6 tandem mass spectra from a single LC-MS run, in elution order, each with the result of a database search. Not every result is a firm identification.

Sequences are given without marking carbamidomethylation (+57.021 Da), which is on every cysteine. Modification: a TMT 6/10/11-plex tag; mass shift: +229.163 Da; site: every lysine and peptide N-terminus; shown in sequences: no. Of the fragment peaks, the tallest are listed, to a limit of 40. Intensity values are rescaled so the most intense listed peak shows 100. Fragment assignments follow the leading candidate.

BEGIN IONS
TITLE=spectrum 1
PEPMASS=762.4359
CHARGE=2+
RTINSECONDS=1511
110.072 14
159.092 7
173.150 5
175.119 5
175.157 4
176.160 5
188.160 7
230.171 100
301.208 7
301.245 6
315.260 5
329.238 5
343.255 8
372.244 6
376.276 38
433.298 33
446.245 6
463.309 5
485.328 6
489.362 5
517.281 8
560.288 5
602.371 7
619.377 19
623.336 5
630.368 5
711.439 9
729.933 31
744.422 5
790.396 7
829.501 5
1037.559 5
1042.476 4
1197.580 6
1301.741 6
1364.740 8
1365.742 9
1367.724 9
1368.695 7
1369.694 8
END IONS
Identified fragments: 376.276 = y(1) +K; 489.362 = y(2) +L; 446.245 = b(2) +SE; 517.281 = b(3) +A; 630.368 = b(4) +I; 829.501 = y(5)-CH4SO; 602.371 = a(4); 729.933 = precursor-CH4SO++; 230.171 = tag ion
Call: SEAIM[+15.9949]EQLK with an M+1 precursor 0.75

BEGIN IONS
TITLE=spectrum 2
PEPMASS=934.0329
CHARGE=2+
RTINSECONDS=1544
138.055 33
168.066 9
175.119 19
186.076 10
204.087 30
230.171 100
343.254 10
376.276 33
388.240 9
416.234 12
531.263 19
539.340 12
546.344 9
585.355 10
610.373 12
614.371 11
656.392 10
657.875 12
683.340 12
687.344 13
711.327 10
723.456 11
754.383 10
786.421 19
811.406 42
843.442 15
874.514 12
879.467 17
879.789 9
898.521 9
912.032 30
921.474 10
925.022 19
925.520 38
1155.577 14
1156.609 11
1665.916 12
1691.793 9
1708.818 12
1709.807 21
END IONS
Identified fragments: 376.276 = y(1) +K; 539.340 = y(2) +Y; 610.373 = y(3) +A; 723.456 = y(4) +I; 925.520 = y(6) +SD; 343.254 = b(1) +I; 585.355 = b(3) +NQ; 656.392 = b(4) +A; 925.022 = precursor-NH3++; 230.171 = tag ion
Call: INQAQ[+0.9840]RSDIAYK with an M+1 precursor 0.65; INQAQRSDIAYK with an M+2 precursor 0.25
Deamidation and a 13C precursor both add about 1 Da.
From protein: Nebulin (NEB, P20929) | Protein's organism: Homo sapiens

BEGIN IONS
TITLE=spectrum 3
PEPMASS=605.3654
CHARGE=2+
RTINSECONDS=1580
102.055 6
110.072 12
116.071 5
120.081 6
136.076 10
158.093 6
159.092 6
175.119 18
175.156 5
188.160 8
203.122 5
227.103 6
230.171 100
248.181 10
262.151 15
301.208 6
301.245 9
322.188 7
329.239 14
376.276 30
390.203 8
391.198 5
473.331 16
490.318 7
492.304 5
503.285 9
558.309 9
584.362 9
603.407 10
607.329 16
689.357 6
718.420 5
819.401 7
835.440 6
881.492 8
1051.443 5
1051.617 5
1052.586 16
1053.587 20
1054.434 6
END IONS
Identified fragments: no ion series assigned
Call: unassigned

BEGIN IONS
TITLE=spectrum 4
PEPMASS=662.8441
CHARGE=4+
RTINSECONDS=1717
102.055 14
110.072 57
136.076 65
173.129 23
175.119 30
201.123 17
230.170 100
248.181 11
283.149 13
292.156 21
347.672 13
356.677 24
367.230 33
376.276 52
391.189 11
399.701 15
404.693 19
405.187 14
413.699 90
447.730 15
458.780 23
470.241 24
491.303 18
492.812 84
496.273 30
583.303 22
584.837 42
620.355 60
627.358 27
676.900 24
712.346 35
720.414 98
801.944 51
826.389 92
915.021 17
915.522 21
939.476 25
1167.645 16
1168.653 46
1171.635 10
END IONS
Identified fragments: no ion series assigned
Call: unidentified

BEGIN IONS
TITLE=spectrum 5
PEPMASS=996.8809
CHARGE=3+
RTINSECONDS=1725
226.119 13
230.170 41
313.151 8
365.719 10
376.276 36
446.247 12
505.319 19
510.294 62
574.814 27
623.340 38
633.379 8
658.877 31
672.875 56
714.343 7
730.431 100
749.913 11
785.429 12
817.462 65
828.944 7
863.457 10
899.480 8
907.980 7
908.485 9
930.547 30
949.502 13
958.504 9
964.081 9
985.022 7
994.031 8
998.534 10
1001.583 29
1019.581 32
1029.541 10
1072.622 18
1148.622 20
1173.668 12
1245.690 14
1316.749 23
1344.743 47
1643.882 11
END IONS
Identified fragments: 376.276 = y(1) +K; 505.319 = y(2) +E; 633.379 = y(3) +Q; 730.431 = y(4) +P; 365.719 = y(4)++; 817.462 = y(5) +S; 930.547 = y(6) +L; 1001.583 = y(7) +A; 1072.622 = y(8) +A; 1173.668 = y(9) +T; 1643.882 = y(15); 985.022 = y(18)++ +EPV; 446.247 = b(2) +TD; 1019.581 = b(5) +KTD; 510.294 = b(5)++; 1148.622 = b(6) +E; 574.814 = b(6)++; 623.340 = b(7)++ +P; 1344.743 = b(8) +V; 672.875 = b(8)++; 749.913 = b(10)++ +PG; 785.429 = b(11)++ +A; 828.944 = b(12)++ +S; 907.980 = b(14)++ +SA; 958.504 = b(15)++ +T; 994.031 = b(16)++ +A; 1029.541 = b(17)++ +A; 863.457 = b(13)-H2O++; 949.502 = b(15)-H2O++; 1316.749 = a(8); 226.119 = int. PQ; 313.151 = int. SPQ; 230.170 = tag ion; 908.485 = b(14)++ 13C
Call: TDKTDEPVPGASSATAALSPQEK with an M+1 precursor 0.99
Backbone bonds with an ion: 17 of 22 | From protein: Tensin-1 (TNS1, Q9HBL0) | Protein's organism: Homo sapiens

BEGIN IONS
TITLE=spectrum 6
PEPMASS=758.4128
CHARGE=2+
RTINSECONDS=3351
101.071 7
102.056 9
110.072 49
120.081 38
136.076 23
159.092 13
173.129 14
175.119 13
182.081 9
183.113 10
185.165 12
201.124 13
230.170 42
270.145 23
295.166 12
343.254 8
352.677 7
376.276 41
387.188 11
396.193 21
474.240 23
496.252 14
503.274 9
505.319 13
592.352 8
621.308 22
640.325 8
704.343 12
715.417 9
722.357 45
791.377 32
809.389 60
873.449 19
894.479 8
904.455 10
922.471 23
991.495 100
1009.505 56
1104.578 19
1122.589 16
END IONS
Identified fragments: 182.081 = y(1) +Y; 295.166 = y(2) +L; 474.240 = b(2) +ED; 621.308 = b(3) +F; 722.357 = b(4) +T; 809.389 = b(5) +S; 922.471 = b(6) +L; 1009.505 = b(7) +S; 1122.589 = b(8) +L; 704.343 = b(4)-H2O; 791.377 = b(5)-H2O; 904.455 = b(6)-H2O; 991.495 = b(7)-H2O; 1104.578 = b(8)-H2O; 894.479 = a(6); 173.129 = int. SL-CO; 183.113 = int. SL-H2O; 201.124 = int. SL; 102.056 = imm. E; 120.081 = imm. F; 136.076 = imm. Y; 230.170 = tag ion
Call: EDFTSLSLVLY 0.99
Precursor mass error: +2.6 ppm | Backbone bonds with an ion: 9 of 10 | From protein: Vitamin D-binding protein (GC, P02774) | Protein's organism: Homo sapiens

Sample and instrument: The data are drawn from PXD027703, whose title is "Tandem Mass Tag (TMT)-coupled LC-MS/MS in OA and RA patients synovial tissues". The sample was obtained from Homo sapiens. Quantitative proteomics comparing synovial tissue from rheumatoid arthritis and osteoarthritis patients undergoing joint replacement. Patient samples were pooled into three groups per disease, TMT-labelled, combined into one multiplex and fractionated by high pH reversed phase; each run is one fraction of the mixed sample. Recorded for this sample: run type: fraction series; material: synovial tissue; mixed groups: rheumatoid arthritis pools and osteoarthritis pools; extract: high pH reversed-phase peptide fraction. Enzyme used for proteolysis: trypsin. MS2 spectra: HCD, acquired on Q Exactive.